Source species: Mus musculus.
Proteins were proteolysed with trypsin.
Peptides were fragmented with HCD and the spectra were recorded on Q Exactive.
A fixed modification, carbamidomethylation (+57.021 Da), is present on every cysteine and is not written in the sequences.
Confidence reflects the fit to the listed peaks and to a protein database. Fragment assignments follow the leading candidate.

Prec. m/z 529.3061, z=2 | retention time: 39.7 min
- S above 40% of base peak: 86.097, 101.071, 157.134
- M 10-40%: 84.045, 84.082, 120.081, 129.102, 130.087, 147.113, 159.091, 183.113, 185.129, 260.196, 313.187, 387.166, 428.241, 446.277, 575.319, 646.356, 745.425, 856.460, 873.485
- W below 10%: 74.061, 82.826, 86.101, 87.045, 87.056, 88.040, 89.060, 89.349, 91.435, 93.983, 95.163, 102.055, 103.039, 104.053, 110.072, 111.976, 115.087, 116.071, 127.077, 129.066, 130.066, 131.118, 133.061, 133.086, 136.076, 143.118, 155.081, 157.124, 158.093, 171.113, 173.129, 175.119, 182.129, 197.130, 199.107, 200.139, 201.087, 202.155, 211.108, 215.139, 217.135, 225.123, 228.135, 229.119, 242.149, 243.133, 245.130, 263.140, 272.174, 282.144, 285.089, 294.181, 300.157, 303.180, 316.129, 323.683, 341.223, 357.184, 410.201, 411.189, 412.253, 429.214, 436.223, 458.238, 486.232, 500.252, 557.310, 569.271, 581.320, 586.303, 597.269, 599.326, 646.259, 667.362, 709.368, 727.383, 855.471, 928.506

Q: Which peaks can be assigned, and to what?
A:
imm(E-H2O): 84.045
imm(K-NH3): 84.082
imm(L/I): 86.097
imm(Q): 101.071
imm(E): 102.055
y1-H2O: 129.102
y1-NH3: 130.087
int. VA-CO: 143.118
y1: 147.113
a2: 157.134
imm(W): 159.091
int. VA: 171.113
b2: 185.129
int. QV-CO: 200.139
int. AE: 201.087
int. QV: 228.135
int. LQ: 242.149
y2: 260.196
int. VAE-H2O: 282.144
int. VAE: 300.157
b3: 313.187
int. EW: 316.129
y5^2: 323.683
int. AEW: 387.166
b4: 412.253
y7-H2O^2: 428.241
int. EWL: 429.214
y3: 446.277
int. VAEW: 486.232
int. AEWL: 500.252
y4-H2O: 557.310
y4: 575.319
y5: 646.356
y6: 745.425
y7-H2O: 855.471
y7-NH3: 856.460
y7: 873.485

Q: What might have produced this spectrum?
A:
  ALQVAEWLK 0.99

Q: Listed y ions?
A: y1, y2, y3, y4, y5, y6 and y7.